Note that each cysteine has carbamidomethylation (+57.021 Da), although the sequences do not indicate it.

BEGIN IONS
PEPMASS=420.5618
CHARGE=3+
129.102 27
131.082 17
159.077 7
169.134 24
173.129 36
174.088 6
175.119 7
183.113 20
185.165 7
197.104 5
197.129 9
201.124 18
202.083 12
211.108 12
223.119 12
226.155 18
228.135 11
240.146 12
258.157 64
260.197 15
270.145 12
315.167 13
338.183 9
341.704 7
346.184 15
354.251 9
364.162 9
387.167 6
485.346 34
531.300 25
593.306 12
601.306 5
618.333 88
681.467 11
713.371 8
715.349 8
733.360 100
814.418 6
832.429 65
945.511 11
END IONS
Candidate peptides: {"LNSLVDSGKNGR": 0.99}
Calculated mass: 1258.6630 Da | Precursor mass error: +0.5 ppm | Share of listed intensity explained: 58% | Bond coverage: 8 of 11 | Protein match: Probable 3-hydroxyacyl-CoA dehydrogenase B0272.3 (B0272.3, P41938) | Cleavage: one end was not made by the enzyme | Order not fixed by the main ion series: L1-N2, G8-K9, N10-G11
Ions assigned: internal-SL-CO 173.129, internal-NS-CO 174.088, y1 175.119, internal-SL-H2O 183.113, internal-SL 201.124, internal-NS 202.083, b2-NH3 211.108, b2 228.135, b3 315.167, y3 346.184, y5 531.300, y6-NH3 601.306, y6 618.333, y7-H2O 715.349, y7 733.360, y8-H2O 814.418, y8 832.429, y9 945.511

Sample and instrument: Organism: Caenorhabditis elegans. Conditions of this sample: strain: syp-4::ha(ie29); gfp::cosa-1(meIs8); genotype: HA-tagged SYP-4, GFP-tagged COSA-1; material: meiotic nuclei from germline; time: young adult (48 hours after L1); medium: peptone-enriched nematode growth medium with E. coli OP50; treatment: bait: anti-HA antibody (SYP-4::HA); extract: anti-HA immunoprecipitation, in-gel digestion. The protease here was chymotrypsin.